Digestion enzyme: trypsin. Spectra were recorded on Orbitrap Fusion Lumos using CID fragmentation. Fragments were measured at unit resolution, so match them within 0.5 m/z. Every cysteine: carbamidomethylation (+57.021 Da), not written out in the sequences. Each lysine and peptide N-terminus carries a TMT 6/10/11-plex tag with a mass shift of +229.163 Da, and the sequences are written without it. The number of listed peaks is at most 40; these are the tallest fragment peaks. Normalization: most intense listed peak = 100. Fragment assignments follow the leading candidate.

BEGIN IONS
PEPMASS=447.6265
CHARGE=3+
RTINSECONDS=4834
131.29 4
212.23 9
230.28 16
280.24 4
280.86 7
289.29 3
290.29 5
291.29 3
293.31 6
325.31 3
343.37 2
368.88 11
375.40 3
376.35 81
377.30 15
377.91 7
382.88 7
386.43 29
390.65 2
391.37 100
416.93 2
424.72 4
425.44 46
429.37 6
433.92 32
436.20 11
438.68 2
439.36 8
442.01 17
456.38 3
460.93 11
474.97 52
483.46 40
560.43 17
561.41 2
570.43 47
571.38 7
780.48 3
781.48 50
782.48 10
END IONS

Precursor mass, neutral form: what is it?
(m/z − 1.00728) × 3 = 1339.858 Da.

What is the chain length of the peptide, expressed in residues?
It contains 8 residues.

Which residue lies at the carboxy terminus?
Lysine, written K.

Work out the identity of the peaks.
| m/z | ion |
|---|---|
| 376.35 | y1 |
| 560.43 | y3 |
| 280.86 | y3²⁺ |
| 386.43 | y5²⁺ |
| 343.37 | b1 |
| 456.38 | b2 |
| 570.43 | b3 |
| 781.48 | b5 |
| 391.37 | b5²⁺ |
| 483.46 | b7²⁺ |
| 429.37 | y2-H2O |
| 325.31 | b4-H2O²⁺ |
| 442.01 | p-H2O³⁺ |
| 377.30 | y1 M+1 |
| 561.41 | y3 M+1 |
| 571.38 | b3 M+1 |
| 782.48 | b5 M+1 |

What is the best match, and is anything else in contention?
LLNPNIAK (strong, 95%)

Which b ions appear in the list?
b1, b2, b3, b5 and b7.

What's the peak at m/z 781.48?
m/z 781.48: b5, the first 5 residues (LLNPN), charge 1+.

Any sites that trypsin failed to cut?
None present.